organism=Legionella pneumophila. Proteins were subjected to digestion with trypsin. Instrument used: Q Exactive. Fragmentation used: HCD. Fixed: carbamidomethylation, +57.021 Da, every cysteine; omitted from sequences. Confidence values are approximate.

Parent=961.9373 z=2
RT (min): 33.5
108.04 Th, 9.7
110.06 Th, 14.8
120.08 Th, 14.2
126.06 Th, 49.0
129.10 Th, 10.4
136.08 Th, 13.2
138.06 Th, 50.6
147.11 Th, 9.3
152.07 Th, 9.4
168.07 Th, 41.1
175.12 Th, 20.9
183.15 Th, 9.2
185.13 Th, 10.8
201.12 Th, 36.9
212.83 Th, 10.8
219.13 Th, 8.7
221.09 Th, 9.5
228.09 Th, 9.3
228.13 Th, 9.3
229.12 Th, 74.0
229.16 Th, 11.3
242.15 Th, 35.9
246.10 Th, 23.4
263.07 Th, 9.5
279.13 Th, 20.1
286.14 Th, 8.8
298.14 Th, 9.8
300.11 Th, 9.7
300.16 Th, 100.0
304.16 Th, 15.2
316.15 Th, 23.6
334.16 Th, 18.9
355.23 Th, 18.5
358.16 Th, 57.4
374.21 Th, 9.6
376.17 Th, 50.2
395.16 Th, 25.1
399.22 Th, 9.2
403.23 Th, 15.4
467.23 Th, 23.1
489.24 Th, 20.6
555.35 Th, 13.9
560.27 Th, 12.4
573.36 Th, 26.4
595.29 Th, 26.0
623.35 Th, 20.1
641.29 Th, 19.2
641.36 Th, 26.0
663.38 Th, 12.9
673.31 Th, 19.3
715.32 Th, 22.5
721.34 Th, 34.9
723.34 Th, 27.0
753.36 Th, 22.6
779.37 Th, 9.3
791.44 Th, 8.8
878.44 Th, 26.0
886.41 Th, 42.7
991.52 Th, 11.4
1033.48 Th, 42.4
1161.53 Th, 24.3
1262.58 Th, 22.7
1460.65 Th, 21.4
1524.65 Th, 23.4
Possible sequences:
  DLAVDM(+15.99)TQFYQQYER (prob. 0.99)
Modified residues: oxidation on M6
Molecular formula: C84H123N21O29S
Monoisotopic mass: 1921.8516 Da
Error: +4.4 ppm
Matched intensity: 38%
Fragment assignments: {"300.16": "b3", "229.12": "b2", "886.41": "y6", "1033.48": "y7", "201.12": "a2", "723.34": "y5", "595.29": "y4", "1161.53": "y8", "1524.65": "y11", "467.23": "y3", "1262.58": "y9", "1460.65": "y11-CH4SO", "175.12": "y1", "304.16": "y2", "120.08": "immonium F", "136.08": "immonium Y", "399.22": "b4", "286.14": "internal AVD"}